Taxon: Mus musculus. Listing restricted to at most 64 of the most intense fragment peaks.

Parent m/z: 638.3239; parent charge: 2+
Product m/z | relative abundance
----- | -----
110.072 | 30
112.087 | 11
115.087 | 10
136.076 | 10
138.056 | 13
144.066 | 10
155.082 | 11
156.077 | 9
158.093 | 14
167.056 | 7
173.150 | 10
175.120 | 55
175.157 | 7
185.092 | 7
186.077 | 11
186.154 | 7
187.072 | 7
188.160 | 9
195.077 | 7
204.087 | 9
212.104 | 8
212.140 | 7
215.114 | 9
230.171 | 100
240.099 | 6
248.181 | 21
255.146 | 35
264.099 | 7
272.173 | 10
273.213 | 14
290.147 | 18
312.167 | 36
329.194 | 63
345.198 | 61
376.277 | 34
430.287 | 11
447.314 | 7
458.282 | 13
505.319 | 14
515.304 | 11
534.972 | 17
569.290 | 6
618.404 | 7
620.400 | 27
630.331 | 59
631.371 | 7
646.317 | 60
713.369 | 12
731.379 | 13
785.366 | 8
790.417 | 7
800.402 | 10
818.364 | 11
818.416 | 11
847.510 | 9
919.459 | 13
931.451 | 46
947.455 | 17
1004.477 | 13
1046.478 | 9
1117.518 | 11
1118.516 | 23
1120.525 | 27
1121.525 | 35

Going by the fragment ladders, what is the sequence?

Neutral precursor mass: 1274.633 Da, from m/z 638.3239 at charge 2+.

y series, C-terminal residue first, counted from water plus a proton (19.018):
y1 175.120: +156.102 = R
y2 272.173: +97.053 = P
y3 329.194: +57.021 = G
y ion 646.317: +317.123 = a mass that would fit M + W
y ion 818.364: +172.047 = a mass that would fit D + G
y ion 931.451: +113.087 = L/I
Delta (MH+ - last y): 344.19 = a gap consistent with D, after taking off the terminal +229.16

Here is the b series, read from the N-terminus and starting from a proton (1.007):
b1 345.198: +344.191 = a gap consistent with D, after taking off the terminal +229.16
b2 458.282: +113.084 = L/I
b3 515.304: +57.022 = G
b4 630.331: +115.027 = a gap consistent with D
b5 731.379: +101.048 = T
b6 818.416: +87.037 = S
b7 947.455: +129.039 = E
b8 1004.477: +57.022 = G
From: last b ion; to: whole peptide (MH+ - H2O); difference: 253.15 = a mass that would fit P + R

So far the sequence reads [344.191]LG[115.027]TSEGPR, with masses in place of the unread parts. Mass does not tell L from I, so L stands for either.

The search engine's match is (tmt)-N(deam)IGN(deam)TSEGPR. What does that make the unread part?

(tmt)-N(deam) accounts for the 344.191 gap (calc. 344.190).
N(deam) accounts for the 115.027 gap (calc. 115.027).
Calculated mass 1274.631 Da; observed 1274.633 Da.

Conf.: very strong, 99%
Peak identities:
230.171: intact tag
329.194: y3
345.198: b1
646.317: y6
630.331: b4
175.120: y1
931.451: y9
312.167: y3-17
255.146: y2-17
947.455: b7
158.093: y1-17
731.379: b5
919.459: a7
458.282: b2
1004.477: b8
713.369: b5-18
818.416: b6
515.304: b3
818.364: y8
155.082: int GP
112.087: imm R-17
430.287: a2
800.402: b6-18
272.173: y2
187.072: int EG
790.417: a6